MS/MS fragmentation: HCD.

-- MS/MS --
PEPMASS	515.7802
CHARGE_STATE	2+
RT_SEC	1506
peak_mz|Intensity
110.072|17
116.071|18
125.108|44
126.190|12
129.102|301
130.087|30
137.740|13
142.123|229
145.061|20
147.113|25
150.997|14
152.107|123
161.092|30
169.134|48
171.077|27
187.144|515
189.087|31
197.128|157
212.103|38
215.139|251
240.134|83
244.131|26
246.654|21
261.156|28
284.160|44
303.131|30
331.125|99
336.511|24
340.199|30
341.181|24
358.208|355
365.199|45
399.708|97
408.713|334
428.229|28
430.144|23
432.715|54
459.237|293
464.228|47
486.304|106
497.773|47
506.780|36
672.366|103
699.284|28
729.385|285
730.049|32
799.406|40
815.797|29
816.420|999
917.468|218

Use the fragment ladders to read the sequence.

With m/z 515.7802 and charge 2+, the precursor has a neutral mass of 1029.546 Da.

From the C-terminus, the y series, with water plus one proton (19.018) as its origin:
y1 147.113: +128.095 = K
y2 261.156: +114.043 = N
y3 358.208: +97.052 = P
y4 486.304: +128.096 = K
y? 672.366: +186.062 = possibly W, or A + D, or E + G
y? 729.385: +57.019 = G
y? 816.420: +87.035 = S
y? 917.468: +101.048 = T
From the final y ion to the whole peptide (MH+): 113.09 = L/I

These steps get as far as LTSG[186.062 Da]KPNK, leaving the gaps open. L is written for L/I.

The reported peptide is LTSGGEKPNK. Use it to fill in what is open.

GE accounts for the 186.062 gap (calc. 186.064).
Its calculated mass is 1029.545 Da, and the precursor gives 1029.546.

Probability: 99%
Fragment assignments: y1-H2O = 129.102 | y1-NH3 = 130.087 | SG internal = 145.061 | y1 = 147.113 | TS-CO internal = 161.092 | TS-H2O internal = 171.077 | a2 = 187.144 | TS internal = 189.087 | b2-H2O = 197.128 | PN internal = 212.103 | b2 = 215.139 | y2-NH3 = 244.131 | y2 = 261.156 | b3-H2O = 284.160 | TSGG internal = 303.131 | SGGE internal = 331.125 | y3-H2O = 340.199 | b4-H2O = 341.181 | y3 = 358.208 | y7^2 = 365.199 | y8-H2O^2 = 399.708 | y8^2 = 408.713 | y9^2 = 459.237 | y4 = 486.304 | y6 = 672.366 | y7 = 729.385 | y8 = 816.420 | y9 = 917.468